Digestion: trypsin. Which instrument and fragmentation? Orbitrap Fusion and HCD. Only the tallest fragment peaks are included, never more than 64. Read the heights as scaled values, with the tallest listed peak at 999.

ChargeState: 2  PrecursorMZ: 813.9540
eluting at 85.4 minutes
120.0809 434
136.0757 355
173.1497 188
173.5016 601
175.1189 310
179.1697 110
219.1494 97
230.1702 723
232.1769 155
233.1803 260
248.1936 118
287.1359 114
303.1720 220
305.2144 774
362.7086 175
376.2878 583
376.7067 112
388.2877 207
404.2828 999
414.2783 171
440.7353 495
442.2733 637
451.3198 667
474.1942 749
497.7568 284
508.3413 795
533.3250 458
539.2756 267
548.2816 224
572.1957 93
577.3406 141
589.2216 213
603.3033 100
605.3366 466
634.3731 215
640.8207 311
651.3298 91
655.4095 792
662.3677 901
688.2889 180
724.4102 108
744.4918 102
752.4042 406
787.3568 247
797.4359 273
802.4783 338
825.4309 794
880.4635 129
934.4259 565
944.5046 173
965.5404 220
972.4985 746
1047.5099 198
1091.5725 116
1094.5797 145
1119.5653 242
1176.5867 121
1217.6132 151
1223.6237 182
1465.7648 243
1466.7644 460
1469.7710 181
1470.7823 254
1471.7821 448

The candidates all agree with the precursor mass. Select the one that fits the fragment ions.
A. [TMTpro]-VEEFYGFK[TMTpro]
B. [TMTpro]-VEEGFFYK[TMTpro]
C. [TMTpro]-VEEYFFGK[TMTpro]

[TMTpro]-VEEYFFGK[TMTpro], listed as C. Matching the b and y ions to the spectrum gives 10 for A, 8 for B and 14 for C.

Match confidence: high
Peak identities: 120.0809: imm(F) | 136.0757: imm(Y) | 305.2144: tag ion | 376.2878: a1+ | 404.2828: b1+ | 451.3198: y1+ | 508.3413: y2+ | 533.3250: b2+ | 634.3731: a3+ | 655.4095: y3+ | 662.3677: b3+ | 797.4359: a4+ | 802.4783: y4+ | 825.4309: b4+ | 944.5046: a5+ | 965.5404: y5+ | 972.4985: b5+ | 1091.5725: a6+ | 1094.5797: y6+ | 1119.5653: b6+ | 1176.5867: b7+ | 1223.6237: y7+